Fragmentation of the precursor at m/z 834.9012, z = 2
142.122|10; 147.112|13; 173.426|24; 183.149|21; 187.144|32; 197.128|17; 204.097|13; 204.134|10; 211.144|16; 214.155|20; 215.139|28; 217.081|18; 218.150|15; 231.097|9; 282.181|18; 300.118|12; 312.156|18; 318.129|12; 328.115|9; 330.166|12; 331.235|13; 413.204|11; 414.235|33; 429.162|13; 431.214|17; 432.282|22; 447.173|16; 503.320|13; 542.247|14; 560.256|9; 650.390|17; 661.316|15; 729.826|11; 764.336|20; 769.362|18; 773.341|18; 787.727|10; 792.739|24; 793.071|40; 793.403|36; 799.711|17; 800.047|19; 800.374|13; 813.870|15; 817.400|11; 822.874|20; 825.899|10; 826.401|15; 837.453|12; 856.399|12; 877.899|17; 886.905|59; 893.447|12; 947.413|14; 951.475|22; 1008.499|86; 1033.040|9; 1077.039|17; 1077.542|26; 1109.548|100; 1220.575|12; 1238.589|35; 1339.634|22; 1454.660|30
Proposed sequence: ITDTETGDGEFATLAK (prob. 99%)
Theoretical neutral mass: 1667.7890 Da
Intensity explained: 51%
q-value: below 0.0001
Order not fixed by the main ion series: I1-T2, D8-E10
Annotation:
142.122|10 = unknown; 147.112|13 = y1; 173.426|24 = unknown; 183.149|21 = unknown; 187.144|32 = a2; 197.128|17 = b2-H2O; 204.097|13 = unknown; 204.134|10 = unknown; 211.144|16 = unknown; 214.155|20 = unknown; 215.139|28 = b2; 217.081|18 = int. TD; 218.150|15 = y2; 231.097|9 = int. TE; 282.181|18 = unknown; 300.118|12 = int. TDT-H2O; 312.156|18 = b3-H2O; 318.129|12 = int. TDT; 328.115|9 = unknown; 330.166|12 = b3; 331.235|13 = y3; 413.204|11 = b4-H2O; 414.235|33 = unknown; 429.162|13 = unknown; 431.214|17 = b4; 432.282|22 = y4; 447.173|16 = int. TDTE; 503.320|13 = y5; 542.247|14 = b5-H2O; 560.256|9 = b5; 650.390|17 = y6; 661.316|15 = unknown; 729.826|11 = unknown; 764.336|20 = unknown; 769.362|18 = y15-H2O++; 773.341|18 = unknown; 787.727|10 = unknown; 792.739|24 = unknown; 793.071|40 = unknown; 793.403|36 = unknown; 799.711|17 = unknown; 800.047|19 = unknown; 800.374|13 = unknown; 813.870|15 = unknown; 817.400|11 = unknown; 822.874|20 = unknown; 825.899|10 = precursor-H2O++; 826.401|15 = precursor-H2O++ 13C; 837.453|12 = unknown; 856.399|12 = unknown; 877.899|17 = unknown; 886.905|59 = unknown; 893.447|12 = unknown; 947.413|14 = unknown; 951.475|22 = y9; 1008.499|86 = y10; 1033.040|9 = unknown; 1077.039|17 = unknown; 1077.542|26 = unknown; 1109.548|100 = y11; 1220.575|12 = y12-H2O; 1238.589|35 = y12; 1339.634|22 = y13; 1454.660|30 = y14

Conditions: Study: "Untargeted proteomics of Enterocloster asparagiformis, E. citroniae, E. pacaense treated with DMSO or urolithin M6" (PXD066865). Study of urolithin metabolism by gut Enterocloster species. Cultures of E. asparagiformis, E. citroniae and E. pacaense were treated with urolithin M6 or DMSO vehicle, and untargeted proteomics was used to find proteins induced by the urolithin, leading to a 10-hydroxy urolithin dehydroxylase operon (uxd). Peptides were produced with trypsin as the protease. Measured on Orbitrap Fusion.